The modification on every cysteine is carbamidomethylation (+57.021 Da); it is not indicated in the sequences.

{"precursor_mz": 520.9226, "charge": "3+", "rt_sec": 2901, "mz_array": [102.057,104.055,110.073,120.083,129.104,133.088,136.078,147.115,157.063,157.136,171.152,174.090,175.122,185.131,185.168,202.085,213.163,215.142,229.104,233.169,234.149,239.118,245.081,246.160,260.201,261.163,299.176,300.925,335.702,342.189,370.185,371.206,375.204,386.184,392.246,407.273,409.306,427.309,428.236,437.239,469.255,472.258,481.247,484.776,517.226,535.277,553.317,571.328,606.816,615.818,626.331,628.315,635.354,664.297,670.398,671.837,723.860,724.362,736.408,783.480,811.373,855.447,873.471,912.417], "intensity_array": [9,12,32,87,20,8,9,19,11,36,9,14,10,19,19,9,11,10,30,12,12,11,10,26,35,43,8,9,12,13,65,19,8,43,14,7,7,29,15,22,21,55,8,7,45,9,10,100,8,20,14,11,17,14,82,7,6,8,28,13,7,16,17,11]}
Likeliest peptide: NSEDEIHTLFEAR 0.99
Modifications: none
Chemical formula: C66H101N19O25
Precursor error: +15.6 ppm
Share of listed intensity explained: 27%
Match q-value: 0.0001
Protein's organism: Brochothrix thermosphacta
Neutral mass: 1559.746 Da
Peaks accounted for: immonium F 120.083, immonium H 110.073, y6 736.408, y2 246.160, y7^2 437.239, y10^2 615.818, y7 873.471, y5 635.354, y7-H2O^2 428.236, a2 174.090, y1 175.122, immonium E 102.057, b2 202.085, y10-H2O^2 606.816, y3 375.204, internal EIHT 481.247, y12^2 M+1 724.362, y8-H2O^2 484.776, y12^2 723.860

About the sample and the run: Sample details: material: bacterial cells; medium: meat simulation medium; time: exponential growth phase. The protease used was trypsin. These are HCD spectra acquired on Q Exactive HF-X.